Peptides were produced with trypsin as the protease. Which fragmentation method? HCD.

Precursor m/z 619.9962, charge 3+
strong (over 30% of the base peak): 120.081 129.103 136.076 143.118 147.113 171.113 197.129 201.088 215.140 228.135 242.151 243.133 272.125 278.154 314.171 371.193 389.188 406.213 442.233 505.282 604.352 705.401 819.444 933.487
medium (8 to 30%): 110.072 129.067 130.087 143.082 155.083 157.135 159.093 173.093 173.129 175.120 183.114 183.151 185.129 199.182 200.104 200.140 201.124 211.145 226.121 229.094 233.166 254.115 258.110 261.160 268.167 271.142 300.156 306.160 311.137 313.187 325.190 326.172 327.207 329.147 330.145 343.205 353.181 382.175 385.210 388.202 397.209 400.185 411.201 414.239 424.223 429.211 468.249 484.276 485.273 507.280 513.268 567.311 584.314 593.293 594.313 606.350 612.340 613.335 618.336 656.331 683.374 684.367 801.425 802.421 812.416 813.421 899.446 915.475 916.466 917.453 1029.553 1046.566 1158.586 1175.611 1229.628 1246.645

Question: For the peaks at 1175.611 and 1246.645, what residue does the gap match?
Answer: For a gap of 71.034, the match is alanine (A), with residue mass 71.037.

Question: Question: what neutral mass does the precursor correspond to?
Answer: Evaluating 3 × (m/z − 1.00728) gives 1856.967 Da.

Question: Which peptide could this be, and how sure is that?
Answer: GALEAAVAELNNTVVQMK, confident, 99%

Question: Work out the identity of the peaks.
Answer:
b3: 242.151
y4: 505.282
y5: 604.352
internal EA: 201.088
internal LE: 243.133
y1: 147.113
y2: 278.154
internal AV: 171.113
y3: 406.213
internal LN: 228.135
y1-H2O: 129.103
y8: 933.487
b4: 371.193
y6: 705.401
y3-NH3: 389.188
y7: 819.444
internal LE-CO: 215.140
internal ALE: 314.171
internal AV-CO: 143.118
internal EAA: 272.125
b5: 442.233
b6: 513.268
y8-NH3: 916.466
y1-NH3: 130.087
y3-H2O: 388.202
internal LN-CO: 200.140
y9: 1046.566
b2: 129.067
internal EA-CO: 173.093
y7-NH3: 802.421
internal VAE: 300.156
y11: 1246.645
b7: 612.340
internal TV: 201.124
a5: 414.239
internal TV-CO: 173.129
internal AAVA: 313.187
y9-NH3: 1029.553
y11-NH3: 1229.628
internal AA: 143.082
b4-H2O: 353.181
internal AL-CO: 157.135
y8-H2O: 915.475
b5-H2O: 424.223
internal ALEA: 385.210
internal TV-H2O: 183.114
y10: 1175.611
internal AL: 185.129
y10-NH3: 1158.586
b8: 683.374
a6: 485.273
internal NN: 229.094
y7-H2O: 801.425
b9+i: 813.421
b9: 812.416
internal NNT: 330.145
internal NNTV: 429.211
internal EAA-H2O: 254.115

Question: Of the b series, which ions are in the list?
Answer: b2, b3, b4, b5, b6, b7, b8 and b9.

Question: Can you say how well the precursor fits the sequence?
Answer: m/z (calc) = 619.9961; error = +0.1 ppm.